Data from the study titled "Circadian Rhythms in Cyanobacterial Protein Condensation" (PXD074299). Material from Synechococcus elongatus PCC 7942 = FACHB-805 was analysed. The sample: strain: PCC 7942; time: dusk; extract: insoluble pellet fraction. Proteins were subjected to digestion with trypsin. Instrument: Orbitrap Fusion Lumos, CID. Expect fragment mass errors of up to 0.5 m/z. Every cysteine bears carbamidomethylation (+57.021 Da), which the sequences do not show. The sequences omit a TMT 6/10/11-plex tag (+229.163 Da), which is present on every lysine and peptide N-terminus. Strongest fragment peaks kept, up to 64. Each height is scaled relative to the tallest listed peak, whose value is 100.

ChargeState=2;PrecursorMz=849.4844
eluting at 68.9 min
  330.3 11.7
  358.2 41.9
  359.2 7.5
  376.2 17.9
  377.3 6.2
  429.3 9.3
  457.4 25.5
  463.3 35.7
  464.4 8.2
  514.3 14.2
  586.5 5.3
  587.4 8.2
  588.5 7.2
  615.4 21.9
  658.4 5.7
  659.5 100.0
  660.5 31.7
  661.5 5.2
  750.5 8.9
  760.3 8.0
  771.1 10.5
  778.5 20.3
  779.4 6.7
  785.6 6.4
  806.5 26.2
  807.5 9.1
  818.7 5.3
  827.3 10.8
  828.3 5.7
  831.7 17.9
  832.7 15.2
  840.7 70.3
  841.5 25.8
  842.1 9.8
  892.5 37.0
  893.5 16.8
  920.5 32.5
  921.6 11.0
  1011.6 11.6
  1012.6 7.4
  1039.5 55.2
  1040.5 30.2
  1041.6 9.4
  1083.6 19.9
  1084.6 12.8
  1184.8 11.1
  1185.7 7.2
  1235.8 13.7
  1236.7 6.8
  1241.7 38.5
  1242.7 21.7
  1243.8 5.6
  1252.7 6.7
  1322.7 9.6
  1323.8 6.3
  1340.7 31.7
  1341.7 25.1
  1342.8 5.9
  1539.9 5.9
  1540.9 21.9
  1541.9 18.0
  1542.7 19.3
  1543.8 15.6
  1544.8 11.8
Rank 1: QVGTYNFPVSK
Match confidence: near certain
Chemical formula: C73[13C]8H126N16[15N]2O21 | Calculated mass: 1696.9554 Da | Matched intensity: 75% | Cleavages seen: 9 of 10 | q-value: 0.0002 | Taxon: Synechococcus elongatus | Observed mass: 1696.954 Da | Order not shown by the fragments: P8-V9
Interpreted peaks:
ion	m/z
y1	376.2
y2	463.3
y4	659.5
y5	806.5
y6	920.5
y7	1083.6
y8	1184.8
y9	1241.7
y10	1340.7
b1	358.2
b2	457.4
b3	514.3
b4	615.4
b5	778.5
b6	892.5
b7	1039.5
b9	1235.8
b10	1322.7
b5-H2O	760.3
a1	330.3
a2	429.3
a4	587.4
a5	750.5
parent-H2O^2+	840.7
y1 iso1	377.3
y2 iso1	464.4
y4 iso1	660.5
b5 iso1	779.4
y5 iso1	807.5
b6 iso1	893.5
y6 iso1	921.6
b7 iso1	1040.5
y7 iso1	1084.6
y8 iso1	1185.7
b9 iso1	1236.7
y9 iso1	1242.7
y10 iso1	1341.7